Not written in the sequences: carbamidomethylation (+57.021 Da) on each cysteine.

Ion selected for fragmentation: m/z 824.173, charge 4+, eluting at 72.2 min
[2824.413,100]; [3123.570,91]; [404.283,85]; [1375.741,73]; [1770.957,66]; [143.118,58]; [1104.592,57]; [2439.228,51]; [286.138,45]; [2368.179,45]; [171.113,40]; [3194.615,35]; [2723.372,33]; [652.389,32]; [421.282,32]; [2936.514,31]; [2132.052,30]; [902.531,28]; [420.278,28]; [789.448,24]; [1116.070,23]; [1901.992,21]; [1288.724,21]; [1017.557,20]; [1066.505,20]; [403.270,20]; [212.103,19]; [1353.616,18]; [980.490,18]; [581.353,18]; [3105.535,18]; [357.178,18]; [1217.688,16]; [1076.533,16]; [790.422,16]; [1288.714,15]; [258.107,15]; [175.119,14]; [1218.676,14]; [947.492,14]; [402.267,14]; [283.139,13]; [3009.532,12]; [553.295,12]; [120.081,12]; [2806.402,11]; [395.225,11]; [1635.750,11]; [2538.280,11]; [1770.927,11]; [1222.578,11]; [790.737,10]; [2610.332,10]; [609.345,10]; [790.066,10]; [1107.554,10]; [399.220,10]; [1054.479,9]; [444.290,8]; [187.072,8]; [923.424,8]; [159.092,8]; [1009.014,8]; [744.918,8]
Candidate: VADALTNAVAHVDDMPNALSALSDLHAHK[Formyl]LR [strong]
Mods: formylation on K29
Explained intensity: 71%
Cleavages seen: 26 of 30
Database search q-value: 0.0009
Taxon: Homo sapiens
Observed mass: 3292.663 Da
Order not fixed by the main ion series: N7-A8, P16-A18, K29-L30
Annotation:
m/z 175.12: y1 +R
m/z 444.29: y3 +K[Formyl]L
m/z 581.35: y4 +H
m/z 652.39: y5 +A
m/z 789.45: y6 +H
m/z 395.23: y6++
m/z 902.53: y7 +L
m/z 1017.56: y8 +D
m/z 1104.59: y9 +S
m/z 1217.69: y10 +L
m/z 609.35: y10++
m/z 1288.71: y11 +A
m/z 1375.74: y12 +S
m/z 744.92: y13++ +L
m/z 1770.96: y16 +PNA
m/z 1901.99: y17 +M
m/z 1009.01: y18++ +D
m/z 2132.05: y19 +D
m/z 1116.07: y20++ +V
m/z 2368.18: y21 +H
m/z 790.07: y21+++
m/z 2439.23: y22 +A
m/z 2538.28: y23 +V
m/z 2723.37: y25 +NA
m/z 2824.41: y26 +T
m/z 3123.57: y29 +DAL
m/z 3194.62: y30 +A
m/z 171.11: b2 +VA
m/z 286.14: b3 +D
m/z 357.18: b4 +A
m/z 1107.55: y20-NH3++
m/z 2806.40: y26-H2O
m/z 3105.54: y29-H2O
m/z 553.30: b6-H2O
m/z 143.12: a2
m/z 187.07: internal AD
m/z 212.10: internal PN
m/z 258.11: internal ADA
m/z 283.14: internal PNA

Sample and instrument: Sample source (organism): Homo sapiens. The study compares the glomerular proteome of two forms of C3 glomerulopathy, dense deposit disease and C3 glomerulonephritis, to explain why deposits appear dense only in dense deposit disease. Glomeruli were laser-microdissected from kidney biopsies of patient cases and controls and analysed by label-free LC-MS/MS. Proteins were cut into peptides with trypsin.